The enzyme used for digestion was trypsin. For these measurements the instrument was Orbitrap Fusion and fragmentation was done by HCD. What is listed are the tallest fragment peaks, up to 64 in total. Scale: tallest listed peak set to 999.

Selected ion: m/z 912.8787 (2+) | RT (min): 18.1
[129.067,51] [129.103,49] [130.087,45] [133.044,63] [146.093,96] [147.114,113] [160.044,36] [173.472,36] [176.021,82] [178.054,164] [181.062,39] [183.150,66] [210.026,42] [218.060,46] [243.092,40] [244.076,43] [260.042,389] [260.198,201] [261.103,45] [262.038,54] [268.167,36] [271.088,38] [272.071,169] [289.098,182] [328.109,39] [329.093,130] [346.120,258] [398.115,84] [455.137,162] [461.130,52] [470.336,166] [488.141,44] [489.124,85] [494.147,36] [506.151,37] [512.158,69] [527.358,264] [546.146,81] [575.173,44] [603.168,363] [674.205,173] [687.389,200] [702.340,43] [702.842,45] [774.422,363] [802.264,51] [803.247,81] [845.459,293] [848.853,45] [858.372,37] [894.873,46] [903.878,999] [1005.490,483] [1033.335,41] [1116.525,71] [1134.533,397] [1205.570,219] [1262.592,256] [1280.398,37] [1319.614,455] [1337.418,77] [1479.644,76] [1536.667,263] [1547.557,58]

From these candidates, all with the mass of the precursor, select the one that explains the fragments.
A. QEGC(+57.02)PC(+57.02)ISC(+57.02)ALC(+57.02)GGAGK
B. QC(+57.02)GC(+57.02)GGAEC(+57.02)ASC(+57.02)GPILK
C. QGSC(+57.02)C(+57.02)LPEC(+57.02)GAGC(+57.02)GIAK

(B)

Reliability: 99%
Fragment ions:
| m/z | ion |
|---|---|
| 903.878 | precursor-H2O^2 |
| 1005.490 | y_9 |
| 1319.614 | y_13 |
| 1134.533 | y_10 |
| 603.168 | b_6-NH3 |
| 774.422 | y_7 |
| 845.459 | y_8 |
| 527.358 | y_5 |
| 1536.667 | y_15 |
| 346.120 | b_3 |
| 1262.592 | y_12 |
| 1205.570 | y_11 |
| 260.198 | y_2 |
| 687.389 | y_6 |
| 289.098 | b_2 |
| 674.205 | b_7-NH3 |
| 272.071 | b_2-NH3 |
| 470.336 | y_4 |
| 329.093 | b_3-NH3 |
| 147.114 | y_1 |
| 489.124 | b_4-NH3 |
| 546.146 | b_5-NH3 |
| 803.247 | b_8-NH3 |
| 1337.418 | b_13-H2O |
| 1479.644 | y_14 |
| 1116.525 | y_10-H2O |
| 133.044 | imm. C(cam) |
| 1547.557 | b_15-H2O |
| 129.067 | int. GA |
| 802.264 | b_8-H2O |
| 129.103 | y_1-H2O |
| 218.060 | int. C(+57.02)G |
| 261.103 | a_2 |
| 848.853 | y_16^2 |
| 130.087 | y_1-NH3 |
| 488.141 | b_4-H2O |
| 1033.335 | b_10-H2O |
| 328.109 | b_3-H2O |
| 271.088 | b_2-H2O |
| 506.151 | b_4 |
| 1280.398 | b_12-H2O |
| 268.167 | int. GPI |